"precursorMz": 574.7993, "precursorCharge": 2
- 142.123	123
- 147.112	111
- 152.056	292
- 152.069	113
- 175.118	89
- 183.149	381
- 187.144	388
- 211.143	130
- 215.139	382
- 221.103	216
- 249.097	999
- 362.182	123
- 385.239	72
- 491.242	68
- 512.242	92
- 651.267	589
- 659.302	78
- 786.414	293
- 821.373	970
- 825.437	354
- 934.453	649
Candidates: {"ITIGIC(+57.02)AMNR": "99%"}
PTMs: carbamidomethylation on C6; From protein: Inositol hexakisphosphate and diphosphoinositol-pentakisphosphate kinase (F46F11.1, P91309); Residues the ladder does not order: I1-T2, A7-N9
Explained peaks:
- 142.123	123 "?"
- 147.112	111 "?"
- 152.056	292 "?"
- 152.069	113 "?"
- 175.118	89 "y1"
- 183.149	381 "?"
- 187.144	388 "a2"
- 211.143	130 "?"
- 215.139	382 "b2"
- 221.103	216 "?"
- 249.097	999 "?"
- 362.182	123 "?"
- 385.239	72 "b4"
- 491.242	68 "y4"
- 512.242	92 "?"
- 651.267	589 "y5"
- 659.302	78 "?"
- 786.414	293 "?"
- 821.373	970 "y7"
- 825.437	354 "?"
- 934.453	649 "y8"

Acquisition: The origin of the sample is Caenorhabditis elegans. Sample conditions: material: whole worm lysate, RNA bait pulldown; time: gravid adult; medium: NGM plates with E. coli HB101. Protease: trypsin. Data were collected on Q Exactive. The software merged each recognised isotope cluster into one peak at charge 1.